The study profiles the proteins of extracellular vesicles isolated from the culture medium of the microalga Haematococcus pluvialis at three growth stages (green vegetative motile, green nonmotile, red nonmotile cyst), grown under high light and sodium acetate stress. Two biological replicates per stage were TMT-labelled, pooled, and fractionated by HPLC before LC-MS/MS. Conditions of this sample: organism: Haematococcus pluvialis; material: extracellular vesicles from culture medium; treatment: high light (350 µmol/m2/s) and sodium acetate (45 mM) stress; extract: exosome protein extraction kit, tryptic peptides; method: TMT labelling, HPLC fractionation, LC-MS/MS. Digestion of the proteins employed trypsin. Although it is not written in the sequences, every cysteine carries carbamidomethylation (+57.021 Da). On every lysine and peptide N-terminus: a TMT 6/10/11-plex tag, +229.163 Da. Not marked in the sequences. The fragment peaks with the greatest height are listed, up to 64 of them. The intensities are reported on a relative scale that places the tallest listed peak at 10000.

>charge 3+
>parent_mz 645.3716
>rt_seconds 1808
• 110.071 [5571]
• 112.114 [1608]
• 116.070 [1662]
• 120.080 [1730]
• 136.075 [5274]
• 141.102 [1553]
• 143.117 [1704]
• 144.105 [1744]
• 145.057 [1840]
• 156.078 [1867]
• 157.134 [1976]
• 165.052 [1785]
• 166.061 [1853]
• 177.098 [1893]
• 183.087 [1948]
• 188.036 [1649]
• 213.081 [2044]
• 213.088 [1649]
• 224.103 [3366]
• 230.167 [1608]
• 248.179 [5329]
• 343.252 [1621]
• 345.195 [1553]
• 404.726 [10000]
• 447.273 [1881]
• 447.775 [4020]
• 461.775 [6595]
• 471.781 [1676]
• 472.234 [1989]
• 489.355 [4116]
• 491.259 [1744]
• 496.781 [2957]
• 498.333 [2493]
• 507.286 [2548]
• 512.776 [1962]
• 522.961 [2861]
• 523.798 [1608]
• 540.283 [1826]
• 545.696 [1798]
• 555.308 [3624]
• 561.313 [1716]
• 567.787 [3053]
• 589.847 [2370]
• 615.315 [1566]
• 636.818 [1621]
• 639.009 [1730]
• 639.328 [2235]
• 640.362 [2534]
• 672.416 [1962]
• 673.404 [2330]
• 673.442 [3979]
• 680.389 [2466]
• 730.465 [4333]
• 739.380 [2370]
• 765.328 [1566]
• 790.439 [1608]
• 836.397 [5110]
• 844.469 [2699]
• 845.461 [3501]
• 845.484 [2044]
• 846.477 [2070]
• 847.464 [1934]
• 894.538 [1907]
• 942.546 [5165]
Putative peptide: ALEHAGLAPDGPSIK (0.98)
Mods: only the fixed ones
Backbone bonds with an ion: 8 of 14
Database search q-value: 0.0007
Order not shown by the fragments: A1-H4, A5-G6, P12-S13, I14-K15
Fragment ions: y2 489.355, y4 673.442, y5 730.465, y6 845.484, y7 942.546, y7++ 471.781, y8++ 507.286, b4 680.389, b6++ 404.726, b8++ 496.781, b6-H2O 790.439, H immonium 110.071, intact tag 230.167